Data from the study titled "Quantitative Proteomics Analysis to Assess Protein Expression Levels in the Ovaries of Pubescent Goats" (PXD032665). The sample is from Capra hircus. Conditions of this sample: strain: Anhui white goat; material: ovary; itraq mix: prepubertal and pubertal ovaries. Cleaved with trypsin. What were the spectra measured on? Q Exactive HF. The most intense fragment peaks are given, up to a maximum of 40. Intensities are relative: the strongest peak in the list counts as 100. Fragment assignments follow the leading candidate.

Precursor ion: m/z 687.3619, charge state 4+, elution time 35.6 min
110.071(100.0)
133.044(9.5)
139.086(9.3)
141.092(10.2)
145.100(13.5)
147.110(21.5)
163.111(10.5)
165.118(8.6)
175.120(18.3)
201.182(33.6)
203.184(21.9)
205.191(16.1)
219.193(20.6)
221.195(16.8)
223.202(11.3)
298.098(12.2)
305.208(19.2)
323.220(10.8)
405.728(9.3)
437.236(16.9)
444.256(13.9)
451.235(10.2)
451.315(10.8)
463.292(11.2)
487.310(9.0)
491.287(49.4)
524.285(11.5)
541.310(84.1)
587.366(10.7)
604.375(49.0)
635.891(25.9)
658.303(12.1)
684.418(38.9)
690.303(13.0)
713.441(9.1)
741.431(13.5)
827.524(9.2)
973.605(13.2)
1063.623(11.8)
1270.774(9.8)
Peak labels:
175.120  y1
444.256  y4
541.310  y5
973.605  y6
487.310  y6^2
587.366  y8^2
1270.774  y9
635.891  y9^2
684.418  y10^2
491.287  b1
604.375  b2
741.431  b3
451.235  b4^2
690.303  b8^2
524.285  y5-NH3
463.292  a1
713.441  a3
298.098  int. HC(cam)
827.524  int. PPTVK(itraq8)
110.071  imm(H)
133.044  imm(C(cam))
Matches:
1) (itraq8)-WLHC(cam)M(ox)TDDPPTVK(itraq8)PPTAR [0.99]
Modifications: an iTRAQ 8-plex tag on the N-terminus, carbamidomethylation on C4, oxidation on M5 and an iTRAQ 8-plex tag on K13
Chemical formula: C107[13C]14H192N32[15N]2O34S2
Matched intensity: 65%
Protein match: NADH dehydrogenase [ubiquinone] 1 alpha subcomplex subunit 12 (NDUFA12, A0A8C2XYM5)
Measured neutral mass: 2745.418 Da